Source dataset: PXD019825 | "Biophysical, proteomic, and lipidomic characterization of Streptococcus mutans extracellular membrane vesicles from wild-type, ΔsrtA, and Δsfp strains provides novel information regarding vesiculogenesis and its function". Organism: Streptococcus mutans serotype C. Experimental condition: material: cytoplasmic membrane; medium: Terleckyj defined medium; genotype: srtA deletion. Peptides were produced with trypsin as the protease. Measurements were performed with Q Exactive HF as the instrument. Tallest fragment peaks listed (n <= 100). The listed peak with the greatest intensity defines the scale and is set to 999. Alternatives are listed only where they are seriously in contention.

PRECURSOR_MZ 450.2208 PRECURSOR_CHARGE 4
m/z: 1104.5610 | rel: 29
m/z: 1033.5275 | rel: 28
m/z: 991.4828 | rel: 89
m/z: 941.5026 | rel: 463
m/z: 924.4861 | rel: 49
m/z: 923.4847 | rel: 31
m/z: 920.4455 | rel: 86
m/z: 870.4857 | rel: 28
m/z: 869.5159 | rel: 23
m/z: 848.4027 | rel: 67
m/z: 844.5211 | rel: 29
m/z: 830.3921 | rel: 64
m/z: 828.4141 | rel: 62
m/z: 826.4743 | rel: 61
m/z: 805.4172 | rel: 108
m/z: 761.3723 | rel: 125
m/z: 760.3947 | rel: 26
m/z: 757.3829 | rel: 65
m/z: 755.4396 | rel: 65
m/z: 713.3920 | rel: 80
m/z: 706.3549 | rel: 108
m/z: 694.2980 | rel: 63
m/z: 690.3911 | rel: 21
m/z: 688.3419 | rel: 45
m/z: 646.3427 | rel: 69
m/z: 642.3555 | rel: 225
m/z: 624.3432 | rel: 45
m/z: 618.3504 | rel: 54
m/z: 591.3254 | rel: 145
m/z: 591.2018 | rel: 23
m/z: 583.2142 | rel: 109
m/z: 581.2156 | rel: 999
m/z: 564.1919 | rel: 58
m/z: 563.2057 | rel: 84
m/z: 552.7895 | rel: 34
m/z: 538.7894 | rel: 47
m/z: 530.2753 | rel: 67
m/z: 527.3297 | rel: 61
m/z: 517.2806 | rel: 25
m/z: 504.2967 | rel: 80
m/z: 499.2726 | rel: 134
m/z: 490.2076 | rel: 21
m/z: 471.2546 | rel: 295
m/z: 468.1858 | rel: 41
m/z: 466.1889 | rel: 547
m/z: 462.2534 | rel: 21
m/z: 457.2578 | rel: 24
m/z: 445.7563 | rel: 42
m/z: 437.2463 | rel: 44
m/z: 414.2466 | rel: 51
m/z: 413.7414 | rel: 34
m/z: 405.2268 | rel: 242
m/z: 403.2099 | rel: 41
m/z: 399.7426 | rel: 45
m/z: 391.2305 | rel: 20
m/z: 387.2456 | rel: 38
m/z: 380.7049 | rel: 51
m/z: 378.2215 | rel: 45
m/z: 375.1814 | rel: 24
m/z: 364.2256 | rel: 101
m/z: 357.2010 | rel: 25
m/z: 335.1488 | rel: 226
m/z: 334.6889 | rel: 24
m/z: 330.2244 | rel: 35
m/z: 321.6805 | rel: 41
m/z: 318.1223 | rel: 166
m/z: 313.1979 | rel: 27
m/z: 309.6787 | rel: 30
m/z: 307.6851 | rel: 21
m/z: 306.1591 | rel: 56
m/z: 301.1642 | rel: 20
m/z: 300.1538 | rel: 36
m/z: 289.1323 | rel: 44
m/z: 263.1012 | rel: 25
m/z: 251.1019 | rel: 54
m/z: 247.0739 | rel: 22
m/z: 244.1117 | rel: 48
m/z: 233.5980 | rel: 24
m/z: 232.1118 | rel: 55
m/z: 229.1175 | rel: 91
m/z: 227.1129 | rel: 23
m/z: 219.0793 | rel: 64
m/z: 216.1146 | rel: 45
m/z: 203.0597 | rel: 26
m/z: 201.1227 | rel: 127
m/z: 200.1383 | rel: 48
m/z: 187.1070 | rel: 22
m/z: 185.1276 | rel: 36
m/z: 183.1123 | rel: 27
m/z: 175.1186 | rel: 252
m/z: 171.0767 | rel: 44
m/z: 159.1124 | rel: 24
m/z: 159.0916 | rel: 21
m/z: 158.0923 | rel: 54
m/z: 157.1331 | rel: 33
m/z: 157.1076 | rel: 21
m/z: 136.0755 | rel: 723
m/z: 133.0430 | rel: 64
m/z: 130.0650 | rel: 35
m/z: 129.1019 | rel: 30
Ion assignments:
| m/z | ion |
|---|---|
| 175.12 | y1 +R |
| 335.15 | y2 +C[+57.0215] |
| 466.19 | y3 +M |
| 233.60 | y3^2 |
| 581.22 | y4 +D |
| 694.30 | y5 +L |
| 414.25 | b3 +RKE |
| 527.33 | b4 +I |
| 642.36 | b5 +D |
| 321.68 | b5^2 |
| 755.44 | b6 +L |
| 378.22 | b6^2 |
| 826.47 | b7 +A |
| 413.74 | b7^2 |
| 941.50 | b8 +D |
| 471.25 | b8^2 |
| 1104.56 | b9 +Y |
| 552.79 | b9^2 |
| 157.11 | y1-18 |
| 158.09 | y1-17 |
| 318.12 | y2-17 |
| 563.21 | y4-18 |
| 564.19 | y4-17 |
| 624.34 | b5-18 |
| 405.23 | b7-17^2 |
| 923.48 | b8-18 |
| 462.25 | b8-18^2 |
| 157.13 | internal LA-28 |
| 185.13 | internal LA |
| 201.12 | internal ID-28 |
| 219.08 | internal DM-28 |
| 229.12 | internal ID |
| 247.07 | internal DM |
| 300.15 | internal DLA |
| 133.04 | imm. C(cam) |
| 136.08 | imm. Y |
Match: RKEIDLADYLDMC[+57.0215]R
Confidence: very high
PTMs: carbamidomethylation on C13; Molecular formula: C75H124N22O25S2; Error: -0.5 ppm; Cleavages seen: 11 of 13; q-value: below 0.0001; Source protein: Isoleucine--tRNA ligase (ileS, Q8DVD3); Neutral mass: 1796.854 Da; Stretches of unproven order: R1-E3